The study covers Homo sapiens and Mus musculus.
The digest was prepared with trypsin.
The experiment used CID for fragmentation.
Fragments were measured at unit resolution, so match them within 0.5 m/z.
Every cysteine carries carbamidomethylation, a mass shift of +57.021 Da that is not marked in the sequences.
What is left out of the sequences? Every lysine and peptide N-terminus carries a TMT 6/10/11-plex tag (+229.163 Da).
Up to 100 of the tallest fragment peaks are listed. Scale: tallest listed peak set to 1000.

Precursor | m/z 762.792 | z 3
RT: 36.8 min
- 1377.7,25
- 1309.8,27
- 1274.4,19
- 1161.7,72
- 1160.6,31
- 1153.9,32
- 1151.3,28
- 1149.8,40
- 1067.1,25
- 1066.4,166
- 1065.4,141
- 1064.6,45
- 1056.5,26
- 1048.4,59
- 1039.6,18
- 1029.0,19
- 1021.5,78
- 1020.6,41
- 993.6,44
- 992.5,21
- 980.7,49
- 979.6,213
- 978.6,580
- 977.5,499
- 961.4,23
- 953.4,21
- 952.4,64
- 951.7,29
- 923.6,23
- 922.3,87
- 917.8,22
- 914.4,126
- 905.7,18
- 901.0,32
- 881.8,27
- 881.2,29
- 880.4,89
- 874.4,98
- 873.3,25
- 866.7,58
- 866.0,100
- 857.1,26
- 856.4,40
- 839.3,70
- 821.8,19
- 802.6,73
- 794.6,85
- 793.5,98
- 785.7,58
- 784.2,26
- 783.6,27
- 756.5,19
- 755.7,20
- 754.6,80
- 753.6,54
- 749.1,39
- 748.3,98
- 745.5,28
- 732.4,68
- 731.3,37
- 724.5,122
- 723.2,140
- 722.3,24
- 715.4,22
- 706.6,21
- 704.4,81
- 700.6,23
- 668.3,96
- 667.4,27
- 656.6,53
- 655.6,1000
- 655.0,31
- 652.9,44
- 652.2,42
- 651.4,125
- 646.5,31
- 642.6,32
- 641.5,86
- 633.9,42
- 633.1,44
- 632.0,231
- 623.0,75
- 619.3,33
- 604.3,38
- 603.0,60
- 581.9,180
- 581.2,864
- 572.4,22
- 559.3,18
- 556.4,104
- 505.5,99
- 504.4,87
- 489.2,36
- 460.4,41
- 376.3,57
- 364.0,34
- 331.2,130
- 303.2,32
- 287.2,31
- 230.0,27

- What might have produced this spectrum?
  1) TPQPVSIKPPPPEVVSR [0.99]

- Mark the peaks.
  303.2 a1+; 331.2 b1+; 460.4 y4+; 489.2 y9++; 556.4 b3+; 655.6 b8++; 668.3 y10++ or y6-H2O+; 704.4 b9++; 724.5 y11++ or a5+; 783.6 y7+; 866.0 y14++; 880.4 y8+; 914.4 b13++; 952.4 b7+; 953.4 b7+ 13C; 977.5 y9+; 978.6 y16++; 1309.8 b8+

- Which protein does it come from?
  Protein CASC3 (Casc3, Q8K3W3, Mus musculus), residues 679 to 695.

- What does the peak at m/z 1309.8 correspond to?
  The annotation at m/z 1309.8 is b8+, which stands for the first 8 residues (TPQPVSIK), charge 1+.